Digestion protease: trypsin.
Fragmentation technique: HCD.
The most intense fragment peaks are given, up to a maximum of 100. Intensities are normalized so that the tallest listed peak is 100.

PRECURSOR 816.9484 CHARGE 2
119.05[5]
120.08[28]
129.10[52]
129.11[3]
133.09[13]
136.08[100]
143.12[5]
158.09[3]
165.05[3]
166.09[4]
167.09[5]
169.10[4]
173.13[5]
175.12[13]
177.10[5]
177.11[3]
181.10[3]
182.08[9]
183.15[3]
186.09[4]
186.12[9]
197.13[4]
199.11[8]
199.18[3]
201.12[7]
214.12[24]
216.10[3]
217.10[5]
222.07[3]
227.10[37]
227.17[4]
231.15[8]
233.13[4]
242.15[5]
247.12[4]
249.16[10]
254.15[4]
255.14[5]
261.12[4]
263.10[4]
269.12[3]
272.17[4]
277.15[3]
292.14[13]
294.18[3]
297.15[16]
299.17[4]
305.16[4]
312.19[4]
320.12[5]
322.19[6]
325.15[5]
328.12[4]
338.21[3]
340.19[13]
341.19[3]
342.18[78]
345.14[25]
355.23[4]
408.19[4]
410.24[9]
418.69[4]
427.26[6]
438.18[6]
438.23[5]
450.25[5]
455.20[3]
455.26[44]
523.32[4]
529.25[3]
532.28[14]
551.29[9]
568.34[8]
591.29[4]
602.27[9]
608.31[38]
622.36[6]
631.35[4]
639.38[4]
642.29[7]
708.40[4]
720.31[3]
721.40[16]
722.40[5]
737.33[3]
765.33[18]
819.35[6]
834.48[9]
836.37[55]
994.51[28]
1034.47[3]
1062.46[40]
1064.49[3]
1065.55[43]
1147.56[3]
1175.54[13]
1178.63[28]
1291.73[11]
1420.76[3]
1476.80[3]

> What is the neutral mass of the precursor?
1631.882 Da, from (m/z − 1.00728) × 2.

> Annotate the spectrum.
- y1, 175.12
- y2, 322.19
- y3, 450.25
- y4, 551.29
- y5, 608.31
- y6, 721.40
- y7, 834.48
- y8, 994.51
- y9, 1065.55
- y10, 1178.63
- y11, 1291.73
- y13, 1476.80
- b2, 214.12
- b3, 342.18
- b4, 455.26
- b5, 568.34
- b6, 639.38
- y1-NH3, 158.09
- y2-NH3, 305.16
- y5-NH3, 591.29
- b3-NH3, 325.15
- b4-NH3, 438.23
- b6-NH3, 622.36
- a1, 129.10
- a2, 186.12
- a4, 427.26
- internal-GQ, 186.09
- internal-LL-CO, 199.18
- internal-LL, 227.17
- internal-QL, 242.15
- internal-GQL, 299.17
- internal-QLL, 355.23
- F immonium, 120.08

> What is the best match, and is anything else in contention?
* (cam)-VGQLLAC(cam)LIGTQFR (confidence 0.85)

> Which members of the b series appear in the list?
b2, b3, b4, b5 and b6.

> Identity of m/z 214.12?
m/z 214.12 is b2: the first 2 residues (VG), charge 1+.